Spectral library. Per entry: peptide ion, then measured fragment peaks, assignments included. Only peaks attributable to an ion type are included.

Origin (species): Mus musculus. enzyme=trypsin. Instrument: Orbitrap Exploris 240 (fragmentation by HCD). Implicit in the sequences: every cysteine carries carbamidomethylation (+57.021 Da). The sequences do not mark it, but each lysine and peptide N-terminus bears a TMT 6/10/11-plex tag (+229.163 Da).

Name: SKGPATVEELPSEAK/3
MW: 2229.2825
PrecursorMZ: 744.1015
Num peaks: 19
230.170 414 whole tag
376.276 278 y1
380.724 154 y5^2
447.313 195 y2
450.289 98 b5^2
500.813 325 b6^2
550.347 210 b7^2
576.356 125 y3
614.869 572 b8^2
663.387 256 y4
679.390 964 b9^2
735.933 210 b10^2
760.440 999 y5
873.525 88 y6
1002.565 51 y7
1131.610 56 y8
1228.735 53 b8
1357.772 141 b9
1470.857 56 b10
Conf.: 99%

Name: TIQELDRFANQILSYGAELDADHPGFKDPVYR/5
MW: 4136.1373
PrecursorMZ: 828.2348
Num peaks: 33
110.071 201 imm(H)
120.080 57 imm(F)
136.075 339 imm(Y)
175.119 104 y1
230.170 62 whole tag
444.301 66 b2
534.302 861 y4
572.359 57 b3
652.362 135 b9^2
654.367 396 y9^2
701.404 67 b4
709.384 311 b10^2
722.897 292 y10^2
773.413 999 b11^2
815.931 91 y12^2
816.433 99 y12^2 isotope
829.955 429 b12^2
873.443 143 y13^2
886.497 222 b13^2
921.008 159 b14-H2O^2
921.510 202 b14-H2O^2 isotope
929.512 69 b6
930.010 209 b14^2
994.505 75 y15^2
1030.025 55 y16^2
1040.056 103 b16^2
1040.556 153 b16^2 isotope
1058.535 130 y17^2
1059.035 207 y17^2 isotope
1075.574 53 b17^2
1140.088 102 b18^2
1183.583 102 y19^2
1307.729 145 y9
Conf.: 99%

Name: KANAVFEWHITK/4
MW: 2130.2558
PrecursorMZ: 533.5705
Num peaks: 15
110.071 999 imm(H)
120.081 392 imm(F)
159.091 504 imm(W)
230.170 353 whole tag
376.275 354 y1
422.276 133 b4^2
471.810 266 b5^2
477.323 553 y2
545.344 213 b6^2
590.407 327 y3
609.865 612 b7^2
702.904 79 b8^2
727.464 79 y4
754.502 167 b3-H2O
1218.726 70 b7
Conf.: 99%